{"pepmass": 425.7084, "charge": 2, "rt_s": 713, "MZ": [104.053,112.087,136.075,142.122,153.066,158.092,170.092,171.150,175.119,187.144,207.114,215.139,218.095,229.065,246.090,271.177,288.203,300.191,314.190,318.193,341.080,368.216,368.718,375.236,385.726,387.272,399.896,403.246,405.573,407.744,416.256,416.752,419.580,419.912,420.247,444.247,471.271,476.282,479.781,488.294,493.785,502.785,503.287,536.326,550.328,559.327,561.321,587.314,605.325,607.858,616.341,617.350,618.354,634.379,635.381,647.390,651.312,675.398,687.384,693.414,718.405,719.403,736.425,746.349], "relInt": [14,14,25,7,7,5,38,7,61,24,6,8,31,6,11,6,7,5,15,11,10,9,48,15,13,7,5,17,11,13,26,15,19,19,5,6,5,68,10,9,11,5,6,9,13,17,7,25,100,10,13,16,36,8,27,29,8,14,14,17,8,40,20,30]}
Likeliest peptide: NMETSIR
Confidence in the match: firm
Other contenders: none in contention
PTMs: none
Elemental formula: C33H59N11O13S
Calculated monoisotopic mass: 849.4015 Da
Cleavages seen: 5 of 6
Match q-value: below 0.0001
Protein: Methylmalonyl-CoA carboxytransferase (Amuc_2034, B2UP73)
Organism: Akkermansia muciniphila
Measured neutral mass: 849.402 Da
Assignments: 175.119 -> y1+; 288.203 -> y2+; 375.236 -> y3+; 476.282 -> y4+; 605.325 -> y5+; 246.090 -> b2+; 158.092 -> y1-NH3+; 271.177 -> y2-NH3+; 587.314 -> y5-H2O+; 229.065 -> b2-NH3+; 218.095 -> a2+; 104.053 -> M immonium; 112.087 -> R-NH3 immonium

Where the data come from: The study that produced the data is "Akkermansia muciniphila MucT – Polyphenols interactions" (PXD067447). Species of origin: Akkermansia muciniphila ATCC BAA-835. The sample: strain: MucT (ATCC BAA-835); material: cells; medium: basal medium; treatment: vehicle control; time: 12 h. For digestion, trypsin was used. For these measurements the instrument was Orbitrap Exploris 480 and fragmentation was done by HCD.